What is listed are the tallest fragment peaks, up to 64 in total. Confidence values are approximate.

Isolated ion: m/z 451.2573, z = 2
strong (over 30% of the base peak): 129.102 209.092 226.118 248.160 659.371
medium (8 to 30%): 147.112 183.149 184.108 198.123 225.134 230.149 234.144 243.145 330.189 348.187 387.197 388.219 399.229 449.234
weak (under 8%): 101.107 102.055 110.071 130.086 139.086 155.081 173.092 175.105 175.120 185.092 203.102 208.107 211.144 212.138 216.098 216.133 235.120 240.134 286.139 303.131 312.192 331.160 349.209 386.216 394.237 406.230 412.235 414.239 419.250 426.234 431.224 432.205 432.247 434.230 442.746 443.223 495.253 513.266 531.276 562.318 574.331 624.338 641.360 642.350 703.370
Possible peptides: {"NKPITNSK": "99%"}
Formula: C38H68N12O13
Protein's organism: Homo sapiens
Interpreted peaks: imm(K) = 101.107 | y1-18 = 129.102 | y1-17 = 130.086 | y1 = 147.112 | y2-18 = 216.133 | b2-18 = 225.134 | b2-17 = 226.118 | y2 = 234.144 | b2 = 243.145 | TNS internal = 303.131 | PIT internal = 312.192 | y6^2 = 330.189 | y3-17 = 331.160 | y3 = 348.187 | y7^2 = 394.237 | PITN internal = 426.234 | y4-18 = 431.224 | y4-17 = 432.205 | parent-17^2 = 442.746 | y4 = 449.234 | PITNS internal = 513.266 | y5 = 562.318 | y6-18 = 641.360 | y6-17 = 642.350 | y6 = 659.371

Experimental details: The sample comes from Homo sapiens. Conditions of this sample: material: cell line; strain: TYKNUCP. Digestion enzyme: trypsin. MS/MS fragmentation: HCD.